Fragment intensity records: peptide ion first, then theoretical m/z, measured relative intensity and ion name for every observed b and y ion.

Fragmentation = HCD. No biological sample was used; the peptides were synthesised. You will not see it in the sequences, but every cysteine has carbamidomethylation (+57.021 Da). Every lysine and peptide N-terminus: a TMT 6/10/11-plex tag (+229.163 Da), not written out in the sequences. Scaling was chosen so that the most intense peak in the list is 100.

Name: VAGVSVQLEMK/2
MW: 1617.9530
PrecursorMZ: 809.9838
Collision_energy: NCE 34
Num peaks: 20
329.239 100 b1
376.276 60 y1
400.276 60 b2
457.297 54 b3
507.316 68 y2
556.366 65 b4
636.359 38 y3
643.398 45 b5
742.466 32 b6
749.443 35 y4
870.525 47 b7
877.501 47 y5
976.570 21 y6
983.609 19 b8
1063.602 58 y7
1112.651 33 b9
1162.670 12 y8
1219.692 43 y9
1243.692 14 b10
1290.729 63 y10

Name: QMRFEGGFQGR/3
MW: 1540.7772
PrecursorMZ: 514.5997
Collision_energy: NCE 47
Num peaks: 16
120.081 100 immonium F
175.119 33 y1
232.140 9 y2
323.189 8 b3(2+)
358.229 41 b1
360.199 6 y3
461.244 4 b5(2+)
489.269 14 b2
489.755 4 b6(2+)
507.267 5 y4
518.266 17 b7(2+)
564.289 5 y5
591.800 2 b8(2+)
621.310 26 y6
750.353 12 y7
897.421 13 y8

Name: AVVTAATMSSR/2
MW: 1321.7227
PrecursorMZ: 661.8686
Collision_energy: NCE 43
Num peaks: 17
175.119 50 y1
262.151 11 y2
301.207 100 b1
349.183 9 y3
400.276 66 b2
480.223 8 y4
499.344 35 b3
581.271 5 y5
600.392 29 b4
652.308 7 y6
671.429 32 b5
723.345 10 y7
742.466 27 b6
824.393 16 y8
843.514 12 b7
923.461 17 y9
1022.530 12 y10

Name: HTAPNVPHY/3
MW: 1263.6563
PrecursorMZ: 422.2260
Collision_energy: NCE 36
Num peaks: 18
182.081 4 y1
184.118 42 b1(2+)
234.642 31 b2(2+)
270.161 5 b3(2+)
318.687 1 b4(2+)
319.140 54 y2
363.682 6 y6(2+)
367.229 100 b1
375.708 10 b5(2+)
416.193 78 y3
425.243 6 b6(2+)
468.277 42 b2
515.261 5 y4
539.314 34 b3
629.304 6 y5
726.357 6 y6
750.410 8 b5
849.478 1 b6

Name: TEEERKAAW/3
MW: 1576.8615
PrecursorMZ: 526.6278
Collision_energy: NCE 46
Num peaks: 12
205.097 44 y1
276.134 14 y2
331.218 45 b1
430.769 15 y5(2+)
437.727 14 b5(2+)
460.260 100 b2
495.290 17 y6(2+)
559.811 26 y7(2+)
589.303 89 b3
704.429 20 y4
718.346 37 b4
874.447 38 b5